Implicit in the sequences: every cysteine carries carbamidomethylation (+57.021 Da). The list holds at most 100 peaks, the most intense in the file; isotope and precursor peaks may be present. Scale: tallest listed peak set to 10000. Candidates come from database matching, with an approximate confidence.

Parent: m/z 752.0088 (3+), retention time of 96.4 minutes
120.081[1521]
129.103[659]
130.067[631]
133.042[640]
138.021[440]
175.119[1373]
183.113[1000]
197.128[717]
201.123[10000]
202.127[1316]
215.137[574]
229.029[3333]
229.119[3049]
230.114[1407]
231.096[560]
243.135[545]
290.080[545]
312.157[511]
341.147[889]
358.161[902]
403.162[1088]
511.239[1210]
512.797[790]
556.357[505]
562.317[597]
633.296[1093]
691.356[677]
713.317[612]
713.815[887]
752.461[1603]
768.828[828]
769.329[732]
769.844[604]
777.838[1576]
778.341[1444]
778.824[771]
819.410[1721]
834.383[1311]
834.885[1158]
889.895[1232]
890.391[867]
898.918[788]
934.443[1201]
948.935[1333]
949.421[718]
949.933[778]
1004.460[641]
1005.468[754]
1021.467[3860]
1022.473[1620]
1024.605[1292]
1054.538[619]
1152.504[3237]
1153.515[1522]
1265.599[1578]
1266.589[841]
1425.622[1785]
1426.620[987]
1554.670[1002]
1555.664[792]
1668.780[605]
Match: DLETQIECLMSDQECVKR
Confidence: confident
Mods: only the fixed ones
Matched intensity: 74%
Backbone bonds with an ion: 13 of 17
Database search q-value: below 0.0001
Source protein: A-kinase anchor protein 9 (AKAP9, Q99996)
Organism: Homo sapiens
Order taken from the database: D1-L2, T4-Q5, C15-K17
Ion assignments: 133.042 imm. C(cam), 175.119 y1, 201.123 a2, 202.127 a2 isotope, 229.119 b2, 230.114 internal TQ, 231.096 internal ET, 243.135 internal LE, 290.080 internal EC, 358.161 b3, 403.162 internal IEC, 511.239 y8++, 562.317 y4, 633.296 y10++, 691.356 y5, 713.317 y11++, 713.815 y11++ isotope, 768.828 y12-H2O++, 769.329 y12-H2O++ isotope, 777.838 y12++, 778.341 y12++ isotope, 819.410 y6, 834.383 y13++, 834.885 y13++ isotope, 889.895 y14-NH3++, 890.391 y14-NH3++ isotope, 934.443 y7, 948.935 y15++, 1004.460 y8-NH3, 1005.468 y8-NH3 isotope, 1021.467 y8, 1022.473 y8 isotope, 1152.504 y9, 1153.515 y9 isotope, 1265.599 y10, 1425.622 y11, 1426.620 y11 isotope, 1554.670 y12, 1555.664 y12 isotope

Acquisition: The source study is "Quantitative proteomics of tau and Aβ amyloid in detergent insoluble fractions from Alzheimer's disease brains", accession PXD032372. Source species: Homo sapiens. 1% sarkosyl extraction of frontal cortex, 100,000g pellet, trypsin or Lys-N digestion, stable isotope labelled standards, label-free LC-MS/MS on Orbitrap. Cleavage enzyme: trypsin. Mass spectrometer Orbitrap Eclipse, fragmentation HCD.